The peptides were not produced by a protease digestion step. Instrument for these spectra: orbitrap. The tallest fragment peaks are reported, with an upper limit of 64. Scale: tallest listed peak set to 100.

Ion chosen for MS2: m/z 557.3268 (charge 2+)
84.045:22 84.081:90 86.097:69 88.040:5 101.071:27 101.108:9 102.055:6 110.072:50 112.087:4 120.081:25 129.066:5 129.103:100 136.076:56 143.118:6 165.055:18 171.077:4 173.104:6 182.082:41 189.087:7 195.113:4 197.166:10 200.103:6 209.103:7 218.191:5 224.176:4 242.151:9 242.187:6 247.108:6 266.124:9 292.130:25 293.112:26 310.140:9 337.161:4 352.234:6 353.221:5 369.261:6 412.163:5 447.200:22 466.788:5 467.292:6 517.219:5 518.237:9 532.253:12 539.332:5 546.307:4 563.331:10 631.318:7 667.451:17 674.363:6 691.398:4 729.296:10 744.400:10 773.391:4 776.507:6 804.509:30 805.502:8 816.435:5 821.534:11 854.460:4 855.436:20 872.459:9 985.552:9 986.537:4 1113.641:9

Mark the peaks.
  182.08 y1 +Y
  310.14 y2 +Q
  447.20 y3 +H
  518.24 y4 +A
  631.32 y5 +L
  744.40 y6 +L
  872.46 y7 +Q
  985.55 y8 +L
  242.19 b2 +KL
  667.45 b6
  804.51 b7 +H
  466.79 b8 2+ +Q
  292.13 y2-H2O
  293.11 y2-NH3
  855.44 y7-NH3
  224.18 b2-H2O
  352.23 b3-H2O
  353.22 b3-NH3
  101.11 a1
  1113.64 precursor
  209.10 int AH
  242.15 int LQ
  266.12 int HQ
  337.16 int AHQ
  84.05 Q-NH3 immonium
  84.08 K-NH3 immonium
  86.10 L/I immonium
  101.07 Q immonium
  110.07 H immonium
  136.08 Y immonium

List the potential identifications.
KLQLLAHQY
Match probability: 99%

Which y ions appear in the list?
y1, y2, y3, y4, y5, y6, y7 and y8.

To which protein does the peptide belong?
Centrosomal protein of 104 kDa (CEP104, O60308), residues 58 to 66.